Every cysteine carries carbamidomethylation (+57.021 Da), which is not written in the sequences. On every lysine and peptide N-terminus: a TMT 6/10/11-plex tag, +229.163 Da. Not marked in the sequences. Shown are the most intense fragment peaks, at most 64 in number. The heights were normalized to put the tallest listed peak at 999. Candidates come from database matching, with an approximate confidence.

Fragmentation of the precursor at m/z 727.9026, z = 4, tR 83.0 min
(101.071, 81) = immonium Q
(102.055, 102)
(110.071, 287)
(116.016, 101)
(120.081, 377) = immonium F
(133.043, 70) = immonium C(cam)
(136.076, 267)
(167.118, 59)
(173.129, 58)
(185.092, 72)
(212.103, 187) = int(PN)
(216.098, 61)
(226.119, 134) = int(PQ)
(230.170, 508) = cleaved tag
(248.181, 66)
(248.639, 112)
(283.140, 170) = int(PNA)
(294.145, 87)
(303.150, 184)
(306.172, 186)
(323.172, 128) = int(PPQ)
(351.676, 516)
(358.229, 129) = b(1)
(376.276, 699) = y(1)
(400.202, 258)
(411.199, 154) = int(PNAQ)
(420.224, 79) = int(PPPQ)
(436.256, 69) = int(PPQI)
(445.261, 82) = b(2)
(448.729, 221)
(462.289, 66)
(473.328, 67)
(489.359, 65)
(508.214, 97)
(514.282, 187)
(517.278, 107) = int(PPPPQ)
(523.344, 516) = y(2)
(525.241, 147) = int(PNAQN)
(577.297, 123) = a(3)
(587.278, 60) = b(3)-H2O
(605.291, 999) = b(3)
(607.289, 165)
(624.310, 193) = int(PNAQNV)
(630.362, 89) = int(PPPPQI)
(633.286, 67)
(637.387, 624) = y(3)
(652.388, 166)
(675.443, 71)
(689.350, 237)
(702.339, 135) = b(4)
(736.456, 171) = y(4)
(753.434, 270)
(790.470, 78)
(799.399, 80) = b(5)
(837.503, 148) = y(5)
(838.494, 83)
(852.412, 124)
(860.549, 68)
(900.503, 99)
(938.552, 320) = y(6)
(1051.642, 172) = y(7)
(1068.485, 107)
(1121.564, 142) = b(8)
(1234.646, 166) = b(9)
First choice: QSCPPPPQIPNAQNVITTVNFK
Estimated confidence: 99%
Mods: only the fixed ones; Formula: C124[13C]8H212N32[15N]2O37S; Theoretical neutral mass: 2907.5682 Da; Error: +4.5 ppm; Explained intensity: 60%; Taxon: Canis lupus
Probably co-isolated: LCADYSENTFTEFK (3+), giving y(3) 652.388, b(4) 689.350, y(4) 753.434, b(5) 852.412, y(5) 900.503, b(7) 1068.485

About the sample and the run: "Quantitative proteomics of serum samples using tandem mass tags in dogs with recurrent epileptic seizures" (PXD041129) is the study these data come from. This one is from Canis lupus. The peptides result from digestion with trypsin. Spectrometer: Q Exactive.